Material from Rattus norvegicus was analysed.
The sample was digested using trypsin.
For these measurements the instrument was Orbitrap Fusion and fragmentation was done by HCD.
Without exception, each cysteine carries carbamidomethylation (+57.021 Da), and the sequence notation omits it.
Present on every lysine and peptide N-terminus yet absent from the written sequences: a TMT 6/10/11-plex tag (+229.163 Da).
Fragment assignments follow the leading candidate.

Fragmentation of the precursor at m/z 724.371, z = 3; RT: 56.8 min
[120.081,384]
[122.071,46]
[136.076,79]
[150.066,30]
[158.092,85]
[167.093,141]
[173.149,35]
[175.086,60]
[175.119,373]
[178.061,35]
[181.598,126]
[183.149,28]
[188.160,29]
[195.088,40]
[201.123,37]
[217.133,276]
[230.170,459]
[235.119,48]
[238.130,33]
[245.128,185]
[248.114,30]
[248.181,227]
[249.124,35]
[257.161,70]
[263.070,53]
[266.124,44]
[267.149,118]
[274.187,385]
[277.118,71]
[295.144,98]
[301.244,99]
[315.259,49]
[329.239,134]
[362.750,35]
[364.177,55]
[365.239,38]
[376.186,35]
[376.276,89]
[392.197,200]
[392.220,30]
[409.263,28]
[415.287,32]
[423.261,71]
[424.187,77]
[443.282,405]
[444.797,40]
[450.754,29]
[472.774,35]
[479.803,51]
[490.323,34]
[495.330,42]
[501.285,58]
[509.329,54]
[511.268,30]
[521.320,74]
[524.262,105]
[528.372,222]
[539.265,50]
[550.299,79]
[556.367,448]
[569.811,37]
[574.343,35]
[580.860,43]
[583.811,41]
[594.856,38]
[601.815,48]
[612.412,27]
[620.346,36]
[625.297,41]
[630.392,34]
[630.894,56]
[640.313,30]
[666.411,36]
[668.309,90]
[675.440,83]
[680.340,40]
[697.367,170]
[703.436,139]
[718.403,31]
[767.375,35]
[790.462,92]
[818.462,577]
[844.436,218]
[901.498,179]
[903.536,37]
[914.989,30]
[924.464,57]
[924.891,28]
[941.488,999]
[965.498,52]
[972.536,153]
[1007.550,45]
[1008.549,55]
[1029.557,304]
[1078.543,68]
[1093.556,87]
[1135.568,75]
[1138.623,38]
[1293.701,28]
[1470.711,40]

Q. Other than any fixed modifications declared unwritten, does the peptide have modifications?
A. Yes. On the peptide: oxidation on M6.

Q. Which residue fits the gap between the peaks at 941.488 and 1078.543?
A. Observed difference: 137.055. Matching residue: histidine (H). Residue mass: 137.059.

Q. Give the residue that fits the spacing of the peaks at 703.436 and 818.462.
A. Gap of 115.026 observed, consistent with residue mass 115.027 for aspartate (D).

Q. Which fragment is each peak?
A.
immonium F: 120.08
y1-NH3: 158.09
int GH-CO: 167.09
y1: 175.12
int GH: 195.09
int PF-CO: 217.13
whole tag: 230.17
int HP: 235.12
int PF: 245.13
int FE-CO: 249.12
y2-NH3: 257.16
int DM(ox): 263.07
int AGH: 266.12
int FF-CO: 267.15
y2: 274.19
int FE: 277.12
int FF: 295.14
a1: 301.24
b1: 329.24
int IFD: 376.19
int PFF: 392.20
a2: 415.29
int FFE: 424.19
b2: 443.28
a3: 528.37
int PFFF: 539.27
y4: 550.30
b3: 556.37
int PFFFE: 668.31
a4: 675.44
y5-NH3: 680.34
y5: 697.37
b4: 703.44
int PFFFEV: 767.38
a5: 790.46
b5: 818.46
y6: 844.44
b6-CH4SO: 901.50
y7-NH3: 924.46
y7: 941.49
b6: 965.50
b7-CH4SO: 972.54
b8-CH4SO: 1029.56
y8: 1078.54
b8: 1093.56
y9: 1135.57

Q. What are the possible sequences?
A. VNIFDM(ox)AGHPFFFEVR
Confidence: firm, 99%

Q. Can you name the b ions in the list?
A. b1, b2, b3, b4, b5, b6 and b8.

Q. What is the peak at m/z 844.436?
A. m/z: 844.436 | Ion: y6 | Description: the last 6 residues (FFFEVR), charge 1+